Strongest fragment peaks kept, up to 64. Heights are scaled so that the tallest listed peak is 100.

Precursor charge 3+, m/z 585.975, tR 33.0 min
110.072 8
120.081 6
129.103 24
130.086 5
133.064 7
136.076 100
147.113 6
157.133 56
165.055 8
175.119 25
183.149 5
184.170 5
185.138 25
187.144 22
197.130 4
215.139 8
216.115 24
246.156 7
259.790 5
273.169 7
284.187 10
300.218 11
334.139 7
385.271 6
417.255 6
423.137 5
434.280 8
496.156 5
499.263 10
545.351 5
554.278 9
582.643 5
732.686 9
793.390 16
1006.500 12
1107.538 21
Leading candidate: ALYSTLTNVNFDKNR (90%)
Mods: none
Molecular formula: C77H122N22O25
Share of listed intensity explained: 56%
Bond coverage: 5 of 14
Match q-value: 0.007
What each peak is: 120.081 -> imm(F); 136.076 -> imm(Y); 157.133 -> a2; 175.119 -> y1; 187.144 -> int. TL-CO; 215.139 -> int. TL; 417.255 -> y3; 554.278 -> y9++; 793.390 -> y6; 1006.500 -> y8; 1107.538 -> y9

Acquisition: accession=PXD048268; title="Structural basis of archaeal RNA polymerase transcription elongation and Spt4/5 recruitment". Organism of origin: Pyrococcus furiosus. Sample details: material: His-tag affinity eluate from cell lysate; genotype: His-tagged rpoD (RNA polymerase subunit D); treatment: pulldown bait: His-tagged RNA polymerase; time: 12 hours growth; medium: half-strength SME with yeast extract, peptone, pyruvate; setting: 95 °C, anaerobic. Cleaved with trypsin. Mass spectrometer: Q Exactive HF.